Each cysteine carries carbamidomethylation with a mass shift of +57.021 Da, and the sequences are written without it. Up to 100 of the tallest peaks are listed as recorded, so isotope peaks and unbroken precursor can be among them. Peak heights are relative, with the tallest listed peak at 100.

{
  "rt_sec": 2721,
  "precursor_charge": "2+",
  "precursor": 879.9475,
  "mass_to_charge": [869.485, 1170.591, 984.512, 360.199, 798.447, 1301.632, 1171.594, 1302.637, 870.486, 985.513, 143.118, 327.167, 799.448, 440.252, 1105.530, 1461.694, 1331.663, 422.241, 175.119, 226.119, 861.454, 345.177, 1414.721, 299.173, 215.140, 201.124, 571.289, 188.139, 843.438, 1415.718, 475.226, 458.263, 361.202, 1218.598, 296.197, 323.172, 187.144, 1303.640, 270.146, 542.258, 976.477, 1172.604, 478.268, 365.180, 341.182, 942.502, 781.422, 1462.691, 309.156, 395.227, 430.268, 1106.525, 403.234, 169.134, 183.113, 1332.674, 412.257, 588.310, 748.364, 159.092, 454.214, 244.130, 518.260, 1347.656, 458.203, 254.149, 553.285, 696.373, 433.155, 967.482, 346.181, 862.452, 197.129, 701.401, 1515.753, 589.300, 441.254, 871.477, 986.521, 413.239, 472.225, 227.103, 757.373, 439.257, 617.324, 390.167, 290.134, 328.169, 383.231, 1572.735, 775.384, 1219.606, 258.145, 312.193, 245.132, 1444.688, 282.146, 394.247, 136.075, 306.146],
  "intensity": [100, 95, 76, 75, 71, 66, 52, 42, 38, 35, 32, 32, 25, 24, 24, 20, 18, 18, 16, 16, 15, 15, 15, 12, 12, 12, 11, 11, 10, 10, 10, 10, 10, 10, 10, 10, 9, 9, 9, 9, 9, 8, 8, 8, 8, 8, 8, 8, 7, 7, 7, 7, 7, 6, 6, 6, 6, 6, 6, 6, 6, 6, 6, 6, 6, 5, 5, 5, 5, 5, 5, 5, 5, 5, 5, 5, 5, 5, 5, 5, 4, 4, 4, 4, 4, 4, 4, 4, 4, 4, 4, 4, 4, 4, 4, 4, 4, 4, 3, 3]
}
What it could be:
1. GSVTLMWDAPLLDGGAR (confidence 0.99)
Modified residues: none
Chemical formula: C77H123N21O24S
Calculated monoisotopic mass: 1757.8771 Da
Precursor error: +1.9 ppm
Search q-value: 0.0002
Neutral mass: 1757.880 Da
Fragment ions: [(869.485, "y9"), (1170.591, "y11"), (984.512, "y10"), (360.199, "y4"), (798.447, "y8"), (1301.632, "y12"), (1171.594, "y11 isotope"), (1302.637, "y12 isotope"), (870.486, "y9 isotope"), (985.513, "y10 isotope"), (327.167, "b4-18"), (799.448, "y8 isotope"), (440.252, "b5-18"), (175.119, "y1"), (226.119, "b3-18"), (345.177, "b4"), (1414.721, "y13"), (215.140, "internal TL"), (201.124, "internal VT"), (571.289, "b6-18"), (1415.718, "y13 isotope"), (475.226, "y5"), (458.263, "b5"), (361.202, "y4 isotope"), (187.144, "internal TL-28"), (1303.640, "y12 2nd isotope"), (1172.604, "y11 2nd isotope"), (781.422, "y8-17"), (430.268, "a5"), (183.113, "internal VT-18"), (588.310, "y6"), (159.092, "immonium W"), (244.130, "b3"), (458.203, "y5-17"), (433.155, "internal MWD"), (967.482, "y10-17"), (346.181, "internal TLM"), (197.129, "internal TL-18"), (701.401, "y7"), (1515.753, "y14"), (589.300, "b6"), (441.254, "b5-18 isotope"), (986.521, "y10 2nd isotope"), (757.373, "b7-18"), (439.257, "internal PLLD"), (328.169, "internal TLM-18"), (775.384, "b7"), (245.132, "internal LM")]

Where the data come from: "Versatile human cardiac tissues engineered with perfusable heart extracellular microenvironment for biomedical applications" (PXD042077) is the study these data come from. Organism: Sus scrofa domesticus. The sample: material: decellularized heart extracellular matrix hydrogel. Protease used: trypsin. Fragmentation by HCD; spectra measured on Q Exactive HF.